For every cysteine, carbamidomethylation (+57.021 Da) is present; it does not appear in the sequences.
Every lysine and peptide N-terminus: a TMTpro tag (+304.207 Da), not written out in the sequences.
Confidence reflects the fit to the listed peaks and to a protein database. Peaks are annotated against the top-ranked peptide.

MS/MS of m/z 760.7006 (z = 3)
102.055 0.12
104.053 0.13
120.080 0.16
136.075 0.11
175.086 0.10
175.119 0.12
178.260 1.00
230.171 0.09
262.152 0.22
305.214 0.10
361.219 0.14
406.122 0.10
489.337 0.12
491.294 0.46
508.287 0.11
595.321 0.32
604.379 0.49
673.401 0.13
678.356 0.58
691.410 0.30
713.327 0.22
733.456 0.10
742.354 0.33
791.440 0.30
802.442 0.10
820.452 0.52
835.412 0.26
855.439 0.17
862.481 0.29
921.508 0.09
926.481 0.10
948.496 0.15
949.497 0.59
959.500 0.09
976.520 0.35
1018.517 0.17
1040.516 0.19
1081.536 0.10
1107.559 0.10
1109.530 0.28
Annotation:
imm(E) 102.055
imm(M) 104.053
imm(F) 120.080
y1 175.119
y2 262.152
whole tag 305.214
y3 361.219
CMN internal 406.122
b1 491.294
y4 508.287
y5 595.321
b2 604.379
b3-H2O 673.401
y6-CH4SO 678.356
b3 691.410
y6 742.354
y7-CH4SO 791.440
b4-H2O 802.442
b4 820.452
y7 855.439
y8-CH4SO 862.481
y8 926.481
b5 949.497
y9-CH4SO 976.520
y9 1040.516
a6 1081.536
y10-CH4SO 1107.559
b6 1109.530
Likeliest peptide: WLSEECMNAIM[Oxidation]SFVSR
Match confidence: 0.99
Other contenders: none found
Chemical formula: C92[13C]7H155N23[15N]2O30S3
Calculated mass: 2279.0709 Da
Precursor mass error: +4.0 ppm
Taxon: Mus musculus
Precursor neutral mass: 2279.080 Da
Order not shown by the fragments: none

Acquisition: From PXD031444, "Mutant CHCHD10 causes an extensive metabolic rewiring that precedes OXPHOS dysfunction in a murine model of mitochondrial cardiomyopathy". Sample: Mus musculus. Proteins were cut into peptides with trypsin. Peptides were fragmented with HCD and the spectra were recorded on Orbitrap Fusion Lumos.